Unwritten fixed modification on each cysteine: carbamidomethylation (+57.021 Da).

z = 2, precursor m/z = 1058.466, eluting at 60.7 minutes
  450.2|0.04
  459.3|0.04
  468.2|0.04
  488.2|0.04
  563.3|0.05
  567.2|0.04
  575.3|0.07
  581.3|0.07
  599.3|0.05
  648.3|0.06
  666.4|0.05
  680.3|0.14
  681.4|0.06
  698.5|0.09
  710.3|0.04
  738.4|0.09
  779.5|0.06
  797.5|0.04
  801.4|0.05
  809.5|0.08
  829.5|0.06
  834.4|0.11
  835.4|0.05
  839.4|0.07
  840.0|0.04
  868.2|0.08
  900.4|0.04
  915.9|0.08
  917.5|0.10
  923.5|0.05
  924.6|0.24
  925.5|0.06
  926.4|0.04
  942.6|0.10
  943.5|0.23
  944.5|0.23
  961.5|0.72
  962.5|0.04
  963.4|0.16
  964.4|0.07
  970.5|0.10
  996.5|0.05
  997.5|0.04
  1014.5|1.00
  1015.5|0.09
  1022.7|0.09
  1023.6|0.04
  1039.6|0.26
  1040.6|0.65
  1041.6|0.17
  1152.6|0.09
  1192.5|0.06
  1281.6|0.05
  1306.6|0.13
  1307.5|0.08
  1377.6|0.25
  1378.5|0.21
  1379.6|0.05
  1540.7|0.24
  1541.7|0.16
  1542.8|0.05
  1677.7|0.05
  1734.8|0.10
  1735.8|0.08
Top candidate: APVLGHYANNDEWCSPER picked at isotope +1
Reliability: highly likely
PTMs: only the fixed ones
Monoisotopic mass: 2113.9276 Da
Share of listed intensity explained: 36%
Source protein: Dienelactone hydrolase family protein (MXAN_6883, Q1CX75)
What each peak is: {"y11": 1377.6, "y15^2": 924.6, "y12": 1540.7, "y11 iso1": 1378.5, "y7": 963.4, "y12 iso1": 1541.7, "y11-H2O^2": 680.3, "y10": 1306.6, "y6": 834.4, "y14": 1734.8, "b7": 738.4, "b11": 1152.6, "y17^2": 1022.7, "y10 iso1": 1307.5, "y14 iso1": 1735.8, "b8": 809.5, "y7 iso1": 964.4, "b6": 575.3, "y13^2": 839.4, "y5": 648.3, "y9": 1192.5, "b12": 1281.6, "y13": 1677.7, "b9": 923.5, "y6 iso1": 835.4, "y4": 488.2, "a7": 710.3}

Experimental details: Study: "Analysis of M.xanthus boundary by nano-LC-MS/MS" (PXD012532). This sample is of Myxococcus xanthus DK 1622 origin. Recorded for this sample: strain: DK1622; material: colony cells from interaction zone; medium: CTT agar (1.5%); pairing: wild type with wild type (non-boundary); genotype: wild type. Enzymatic digestion was performed using trypsin. Peptides were fragmented with CID and the spectra were recorded on LTQ Orbitrap Velos. Fragment m/z values are accurate only to about 0.5.